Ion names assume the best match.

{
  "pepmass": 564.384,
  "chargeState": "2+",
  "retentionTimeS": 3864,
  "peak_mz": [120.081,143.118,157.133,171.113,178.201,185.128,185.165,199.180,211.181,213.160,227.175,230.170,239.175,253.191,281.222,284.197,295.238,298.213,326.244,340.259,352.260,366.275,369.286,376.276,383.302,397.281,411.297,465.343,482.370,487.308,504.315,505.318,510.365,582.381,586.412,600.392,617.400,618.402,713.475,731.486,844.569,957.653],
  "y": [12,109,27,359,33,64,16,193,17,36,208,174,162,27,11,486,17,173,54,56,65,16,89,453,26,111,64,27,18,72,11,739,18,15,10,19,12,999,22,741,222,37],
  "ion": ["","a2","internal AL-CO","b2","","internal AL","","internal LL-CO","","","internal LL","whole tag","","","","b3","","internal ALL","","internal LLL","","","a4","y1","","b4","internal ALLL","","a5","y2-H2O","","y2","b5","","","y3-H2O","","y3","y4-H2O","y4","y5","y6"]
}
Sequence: VALLLLEK(tmt)
Match confidence: high, 99%
Modifications: a TMT 6/10/11-plex tag on K8 | Molecular formula: C51[13C]4H99N10[15N]O13 | Theoretical neutral mass: 1126.7528 Da | Share of listed intensity explained: 91% | Residues whose order the peaks leave open: V1-A2

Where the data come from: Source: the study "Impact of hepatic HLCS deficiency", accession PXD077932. The sample derives from Mus musculus. Sample details: run type: fraction series; material: liver; genotype: Hlcs floxed; time: 24 h fasted; tmt mix: eGFP-injected control and iCre-injected Hlcs liver knockout; fraction: 10. The digestion used trypsin. Instrument: Orbitrap Fusion Lumos, HCD.